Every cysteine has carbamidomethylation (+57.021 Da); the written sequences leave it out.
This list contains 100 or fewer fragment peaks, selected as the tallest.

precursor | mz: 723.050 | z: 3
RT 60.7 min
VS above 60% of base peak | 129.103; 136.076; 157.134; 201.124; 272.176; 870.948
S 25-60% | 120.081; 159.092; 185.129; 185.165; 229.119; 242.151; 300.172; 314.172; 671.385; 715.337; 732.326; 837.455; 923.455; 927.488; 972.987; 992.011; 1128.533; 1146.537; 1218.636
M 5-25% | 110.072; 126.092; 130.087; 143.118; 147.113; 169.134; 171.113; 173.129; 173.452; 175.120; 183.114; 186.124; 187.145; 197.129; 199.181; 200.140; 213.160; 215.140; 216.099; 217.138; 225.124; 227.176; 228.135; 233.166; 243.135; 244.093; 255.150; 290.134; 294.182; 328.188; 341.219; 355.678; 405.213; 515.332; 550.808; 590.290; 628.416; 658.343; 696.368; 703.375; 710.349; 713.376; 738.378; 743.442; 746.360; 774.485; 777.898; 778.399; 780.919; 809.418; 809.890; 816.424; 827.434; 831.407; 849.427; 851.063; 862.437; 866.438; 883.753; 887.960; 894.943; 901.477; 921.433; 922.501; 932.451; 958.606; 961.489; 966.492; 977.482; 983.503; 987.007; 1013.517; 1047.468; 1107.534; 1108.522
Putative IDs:
1. ALEISVERDPENADILNLR, probability 0.99
Modifications: none; Chemical formula: C92H155N27O33; Theoretical neutral mass: 2166.1281 Da; Intensity explained: 22%; Cleavages seen: 11 of 18
Fragment matches:
mz,ion
870.948,y15(2+)
157.134,a2
927.488,y16(2+)
185.129,b2
992.011,y17(2+)
314.172,b3
175.120,y1
827.434,y14(2+)
628.416,y5
778.399,y13(2+) isotope
1013.517,b9
743.442,y6
777.898,y13(2+)
515.332,y4
713.376,y12(2+)
341.219,internal ILN
862.437,y15-NH3(2+)
983.503,y17-NH3(2+)

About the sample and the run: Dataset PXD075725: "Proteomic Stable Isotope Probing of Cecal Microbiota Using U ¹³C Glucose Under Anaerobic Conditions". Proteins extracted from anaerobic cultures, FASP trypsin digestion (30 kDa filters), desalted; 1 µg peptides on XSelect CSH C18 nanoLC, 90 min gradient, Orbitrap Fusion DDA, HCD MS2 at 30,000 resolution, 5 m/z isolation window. Sample details: organism: mouse cecal microbiota; treatment: 100% U-13C glucose labelling; medium: deoxygenated M9 medium with 0.3 g/L sodium thioglycolate; setting: anaerobic incubation. Enzyme: trypsin. The peptide ions were fragmented by HCD; the mass spectrometer was Orbitrap Fusion Lumos.